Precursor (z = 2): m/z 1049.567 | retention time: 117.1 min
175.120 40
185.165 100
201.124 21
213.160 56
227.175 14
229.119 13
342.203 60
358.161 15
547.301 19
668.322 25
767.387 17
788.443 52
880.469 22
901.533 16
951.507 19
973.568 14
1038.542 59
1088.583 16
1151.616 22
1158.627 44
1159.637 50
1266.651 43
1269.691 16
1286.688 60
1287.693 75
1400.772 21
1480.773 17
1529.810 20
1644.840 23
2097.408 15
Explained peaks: [(175.120, "y_1+"), (547.301, "y_4+"), (788.443, "y_6+"), (901.533, "y_7+"), (1158.627, "y_10+"), (1286.688, "y_11+"), (227.175, "b_2+"), (342.203, "b_3+"), (358.161, "int IDE"), (1159.637, "y_10+ isotope"), (1287.693, "y_11+ isotope")]
Likeliest peptide: LLDIDEIQADAILQMQLR, probable
Modified residues: none | Formula: C91H156N24O30S | Calculated monoisotopic mass: 2097.1140 Da | Share of listed intensity explained: 45% | From protein: DNA gyrase subunit A (gyrA, A0ACD4B600) | Position in protein: 424-441 | Measured neutral mass: 2097.119 Da | Residues the ladder does not order: I4-I7, A9-A11, L13-Q14, M15-L17
Probable co-eluting peptide: IVAGDVAESLKDKELVTLDISALVAGAMYR/3 at m/z 1049.91, with b_2+ 213.160, y_6+ 668.322, y_7+ 767.387, y_8+ 880.469, y_9+ 951.507, y_10+ 1038.542, y_11+ 1151.616, y_12+ 1266.651, y_14+ 1480.773

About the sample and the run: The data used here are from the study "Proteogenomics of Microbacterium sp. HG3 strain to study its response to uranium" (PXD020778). The sample was sourced from Microbacterium sp. Sample details: strain: HG3. The proteins had been digested by trypsin. Instrument: Q Exactive HF.